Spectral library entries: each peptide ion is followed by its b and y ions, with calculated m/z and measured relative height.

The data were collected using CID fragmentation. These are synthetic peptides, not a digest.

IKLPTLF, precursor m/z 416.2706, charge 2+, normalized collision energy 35
166.086 370 y1
226.665 10 b4++
242.186 460 b2
279.170 60 y2
333.731 90 b6++
355.270 90 b3
359.729 30 y6++
380.218 30 y3
452.323 30 b4
477.271 170 y4
553.371 60 b5
590.355 999 y5
666.455 549 b6
718.450 120 y6

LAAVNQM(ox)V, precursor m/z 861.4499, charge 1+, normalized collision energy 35
256.166 10 b3
265.122 113 y2
355.234 62 b4
393.180 340 y3
469.277 93 b5
507.223 999 y4
597.336 494 b6
606.292 474 y5
677.329 762 y6
744.371 731 b7
748.366 41 y7

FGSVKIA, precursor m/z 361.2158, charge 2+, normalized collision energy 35
203.139 100 y2
205.097 649 b2
259.171 20 y5++
287.682 20 y6++
292.129 150 b3
316.692 170 b6++
331.234 160 y3
391.198 70 b4
430.302 210 y4
517.334 999 y5
519.293 160 b5
574.356 559 y6
632.377 350 b6

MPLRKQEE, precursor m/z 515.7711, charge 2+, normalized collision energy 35
229.101 36 b2
277.103 36 y2
313.694 36 b5++
342.185 91 b3
377.723 145 b6++
401.725 91 y6++
405.162 36 y3
442.245 818 b7++
450.251 999 y7++
498.286 400 b4
533.257 54 y4
626.381 363 b5
689.358 127 y5
754.439 272 b6
802.442 200 y6
883.482 36 b7
899.495 345 y7

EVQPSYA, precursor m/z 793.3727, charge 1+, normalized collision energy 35
253.118 40 y2
340.150 20 y3
357.177 30 b3
437.203 999 y4
541.262 30 b5
565.262 140 y5
704.325 470 b6

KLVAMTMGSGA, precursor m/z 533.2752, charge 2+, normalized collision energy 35
234.108 40 y3
242.186 30 b2
291.130 110 y4
341.255 290 b3
412.292 240 b4
416.725 20 b8++
422.170 230 y5
460.241 40 b9++
488.751 200 b10++
523.218 919 y6
543.332 999 b5
644.380 220 b6
654.259 200 y7
725.296 430 y8
775.420 310 b7
824.364 80 y9
832.442 140 b8
919.474 360 b9
976.495 50 b10

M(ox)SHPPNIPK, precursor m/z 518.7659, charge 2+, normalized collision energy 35
235.075 22 b2
244.166 185 y2
333.203 33 y6++
357.250 43 y3
372.134 293 b3
401.732 369 y7++
445.248 11 y8++
445.713 65 b8++
469.186 54 b4
471.293 33 y4
568.345 43 y5
665.398 999 y6
680.282 22 b6
793.366 348 b7
802.457 54 y7
889.489 22 y8
890.419 11 b8

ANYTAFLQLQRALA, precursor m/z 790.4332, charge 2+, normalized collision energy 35
349.151 40 b3
430.277 659 y4
450.198 70 b4
521.235 130 b5
558.336 609 y5
565.838 10 y10++
616.362 60 y11++
668.304 170 b6
671.420 609 y6
689.367 80 b12++
697.893 270 y12++
754.915 40 y13++
781.388 120 b7
799.478 789 y7
909.446 260 b8
912.562 739 y8
1022.531 450 b9
1059.631 999 y9
1130.668 330 y10
1150.589 420 b10
1231.716 220 y11
1306.690 10 b11
1394.779 20 y12

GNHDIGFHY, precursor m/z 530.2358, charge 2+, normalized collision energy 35
182.081 169 y1
309.131 46 b3
319.140 154 y2
424.158 169 b4
439.699 999 b8++
444.704 584 y7++
466.208 31 y3
501.725 338 y8++
523.230 154 y4
537.242 46 b5
594.263 15 b6
636.314 200 y5
741.331 138 b7
751.341 200 y6
878.390 61 b8
888.400 46 y7

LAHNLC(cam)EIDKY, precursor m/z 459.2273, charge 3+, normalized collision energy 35
155.592 57 y2++
182.081 999 y1
185.128 46 b2
269.647 344 y4++
275.161 115 b5++
310.176 207 y2
322.187 34 b3
334.169 34 y5++
355.176 448 b6++
414.184 356 y6++
419.697 597 b7++
425.203 666 y3
436.230 230 b4
470.726 46 y7++
476.239 115 b8++
527.747 57 y8++
533.753 69 b9++
538.287 769 y4
549.314 379 b5
596.277 299 y9++
597.800 505 b10++
631.795 390 y10++
667.330 804 y5
709.345 138 b6
827.360 69 y6
838.388 184 b7
951.472 34 b8
1066.499 34 b9